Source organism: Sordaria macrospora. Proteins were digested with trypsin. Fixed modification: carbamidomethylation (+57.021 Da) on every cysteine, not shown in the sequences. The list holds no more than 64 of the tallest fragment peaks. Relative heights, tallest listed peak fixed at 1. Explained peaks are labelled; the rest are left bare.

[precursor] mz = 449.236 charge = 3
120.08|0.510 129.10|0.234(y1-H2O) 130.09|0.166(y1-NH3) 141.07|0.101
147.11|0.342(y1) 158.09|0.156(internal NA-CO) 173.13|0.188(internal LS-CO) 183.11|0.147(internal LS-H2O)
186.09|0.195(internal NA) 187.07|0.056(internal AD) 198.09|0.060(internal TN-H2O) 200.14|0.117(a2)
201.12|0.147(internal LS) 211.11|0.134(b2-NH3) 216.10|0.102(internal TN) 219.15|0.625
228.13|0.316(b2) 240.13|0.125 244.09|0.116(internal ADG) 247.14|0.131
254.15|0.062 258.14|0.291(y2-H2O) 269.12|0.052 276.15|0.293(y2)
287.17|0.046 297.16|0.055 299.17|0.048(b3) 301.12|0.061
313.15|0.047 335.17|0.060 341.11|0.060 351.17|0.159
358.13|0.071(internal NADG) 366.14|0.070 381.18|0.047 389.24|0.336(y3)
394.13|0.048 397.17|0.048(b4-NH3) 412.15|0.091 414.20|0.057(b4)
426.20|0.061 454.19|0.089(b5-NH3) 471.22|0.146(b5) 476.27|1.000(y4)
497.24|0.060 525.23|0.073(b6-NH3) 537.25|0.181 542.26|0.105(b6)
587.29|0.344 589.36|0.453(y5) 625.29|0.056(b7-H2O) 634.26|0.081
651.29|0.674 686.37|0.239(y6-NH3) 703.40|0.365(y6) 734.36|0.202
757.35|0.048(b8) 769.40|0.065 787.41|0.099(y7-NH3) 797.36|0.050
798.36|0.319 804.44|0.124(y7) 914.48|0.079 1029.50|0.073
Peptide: LNADGATNLSLEK - 99%
Elemental formula: C56H96N16O22
Monoisotopic mass: 1344.6885 Da
Share of listed intensity explained: 59%
Species: Sordaria macrospora
Precursor neutral mass: 1344.686 Da
Order taken from the database: L1-N2
Another precursor seems to contribute: VFNWM[Oxidation]GK/2 at m/z 449.22, with 247.14 = b2, 351.17 = y3, 537.25 = y4, 651.29 = y5, 798.36 = y6